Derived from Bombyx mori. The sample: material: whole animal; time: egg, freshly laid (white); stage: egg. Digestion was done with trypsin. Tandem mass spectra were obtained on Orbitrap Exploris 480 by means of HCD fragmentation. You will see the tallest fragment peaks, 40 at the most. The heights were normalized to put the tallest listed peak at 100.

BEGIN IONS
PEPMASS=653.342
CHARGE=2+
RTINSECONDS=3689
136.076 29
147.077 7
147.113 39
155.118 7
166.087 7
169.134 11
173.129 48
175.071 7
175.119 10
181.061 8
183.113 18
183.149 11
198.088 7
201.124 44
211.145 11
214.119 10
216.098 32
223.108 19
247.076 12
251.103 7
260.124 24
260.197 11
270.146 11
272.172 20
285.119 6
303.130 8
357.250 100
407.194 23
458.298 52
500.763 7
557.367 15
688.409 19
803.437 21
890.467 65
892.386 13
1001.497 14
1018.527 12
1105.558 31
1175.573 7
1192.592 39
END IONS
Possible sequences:
* ISSQSDMVTPLK 0.99
Elemental formula: C55H96N14O20S | Bonds covered: 11 of 11 | From protein: Serpin-32 (C0J8I1)
Peak assignments: 147.077 is SS-CO internal, 147.113 is y1, 173.129 is a2, 175.071 is SS internal, 183.113 is b2-H2O, 183.149 is PL-CO internal, 198.088 is SQ-H2O internal, 201.124 is b2, 211.145 is PL internal, 216.098 is SQ internal, 247.076 is DM internal, 260.197 is y2, 270.146 is b3-H2O, 285.119 is SSQ-H2O internal, 303.130 is SSQ internal, 357.250 is y3, 458.298 is y4, 500.763 is y9-H2O^2, 557.367 is y5, 688.409 is y6, 803.437 is y7, 890.467 is y8, 1001.497 is y9-NH3, 1018.527 is y9, 1105.558 is y10, 1175.573 is y11-NH3, 1192.592 is y11